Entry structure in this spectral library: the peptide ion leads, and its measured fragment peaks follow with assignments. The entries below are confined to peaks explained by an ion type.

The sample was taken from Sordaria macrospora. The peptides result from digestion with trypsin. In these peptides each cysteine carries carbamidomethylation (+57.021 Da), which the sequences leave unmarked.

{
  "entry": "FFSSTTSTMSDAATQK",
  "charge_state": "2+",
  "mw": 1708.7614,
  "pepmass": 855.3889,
  "masses": [129.1022, 147.1129, 230.1133, 235.1071, 257.1616, 258.1088, 258.1451, 267.1489, 275.1718, 295.1436, 359.1558, 364.1645, 376.2187, 382.1757, 447.2554, 451.1978, 518.2931, 552.2450, 633.3197, 653.2918, 720.3506, 851.3936, 934.4206, 952.4380, 1039.4705, 1122.5007, 1140.5190, 1223.5574, 1241.5668, 1328.6008, 1397.6145, 1415.6279],
  "heights": [7.0, 4.1, 4.0, 8.2, 3.0, 7.4, 7.4, 100.0, 7.2, 53.5, 5.4, 9.2, 25.7, 20.3, 15.2, 4.6, 25.8, 4.9, 13.5, 6.7, 36.3, 39.9, 5.9, 52.5, 65.3, 7.7, 68.8, 2.8, 34.2, 31.5, 7.5, 71.4],
  "annotation": ["y1-H2O+", "y1+", "int. TQ", "int. FS", "y2-H2O+", "int. DAA", "y2-NH3+", "a2+", "y2+", "b2+", "int. DAAT", "b3-H2O+", "y3+", "b3+", "y4+", "b4-H2O+", "y5+", "b5-H2O+", "y6+", "b6-H2O+", "y7+", "y8+", "y9-H2O+", "y9+", "y10+", "y11-H2O+", "y11+", "y12-H2O+", "y12+", "y13+", "y14-H2O+", "y14+"]
}
Confidence in the match: 99%

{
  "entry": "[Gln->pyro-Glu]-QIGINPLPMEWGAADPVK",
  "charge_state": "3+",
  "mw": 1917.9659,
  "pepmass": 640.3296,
  "masses": [143.1180, 147.1127, 159.0916, 171.1126, 183.1489, 197.1283, 201.1053, 211.1438, 212.1026, 225.1232, 228.1333, 229.1000, 244.1075, 261.0908, 282.1443, 285.1550, 325.1854, 343.2333, 358.1438, 367.2338, 382.2071, 395.2294, 458.2584, 491.2580, 509.2700, 529.2962, 544.2202, 600.3324, 606.3254, 657.3566, 672.2813, 691.4098, 702.3760, 719.4012, 826.4053, 843.4358, 954.4615, 972.4803, 1103.5189, 1200.5732],
  "heights": [40.9, 17.1, 63.6, 7.3, 22.7, 20.0, 12.8, 8.1, 9.6, 6.6, 7.4, 13.1, 2.0, 1.9, 2.2, 17.6, 16.6, 82.1, 33.3, 75.7, 2.4, 27.1, 11.6, 2.3, 51.4, 19.5, 3.3, 17.6, 15.5, 100.0, 2.6, 5.1, 9.5, 3.7, 12.8, 50.9, 8.0, 24.9, 5.4, 88.2],
  "annotation": ["int. IG-CO", "y1+", "Imm-W", "int. IG", "int. PL-CO", "a2+", "int. PM-CO", "int. PL", "int. NP", "b2+", "int. IN", "int. PM", "int. WG", "int. ME", "b3+", "int. GIN", "int. INP", "y3+", "int. PME", "a4+", "int. GINP", "b4+", "y4+", "b5-H2O+", "b5+", "y5+", "int. PMEW", "y6+", "b6+", "y7+", "int. PMEWGA", "a7+", "b7-NH3+", "b7+", "y8-NH3+", "y8+", "y9-H2O+", "y9+", "y10+", "y11+"]
}
Confidence in the match: 99%

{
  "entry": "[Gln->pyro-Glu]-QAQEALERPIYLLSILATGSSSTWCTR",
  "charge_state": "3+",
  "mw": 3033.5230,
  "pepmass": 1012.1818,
  "masses": [276.1613, 296.1956, 311.1335, 314.2058, 374.2065, 419.1687, 436.1955, 440.1761, 511.2132, 622.2740, 624.2953, 641.8234, 698.3701, 723.3248, 789.9136, 810.3490, 897.3890, 909.4400, 984.4199, 1023.4265, 1041.4427, 1119.5804, 1142.4813, 1195.5049, 1196.4963, 1213.5143, 1282.6361, 1326.5931, 1395.7065, 1508.8220, 1577.8353, 1595.8347, 1708.9299],
  "heights": [7.8, 13.6, 10.7, 3.5, 4.0, 2.3, 20.5, 10.0, 30.9, 20.0, 9.0, 6.2, 4.3, 6.0, 2.7, 27.8, 26.7, 21.4, 22.6, 5.5, 100.0, 35.4, 56.1, 5.8, 15.6, 30.2, 45.4, 19.0, 16.0, 4.0, 50.4, 2.9, 7.1],
  "annotation": ["y2+", "int. LLS-H2O", "b3+", "int. LLS", "int. PIY", "y3-NH3+", "y3+", "b4+", "b5+", "y4+", "b6+", "b11++", "b12++", "y5+", "b14-NH3++", "y6+", "y7+", "b8+", "y8+", "y9-H2O+", "y9+", "b10+", "y10+", "y11-H2O+", "y11-NH3+", "y11+", "b11+", "y12+", "b12+", "b13+", "b14-H2O+", "b14+", "b15+"]
}
Confidence in the match: 99%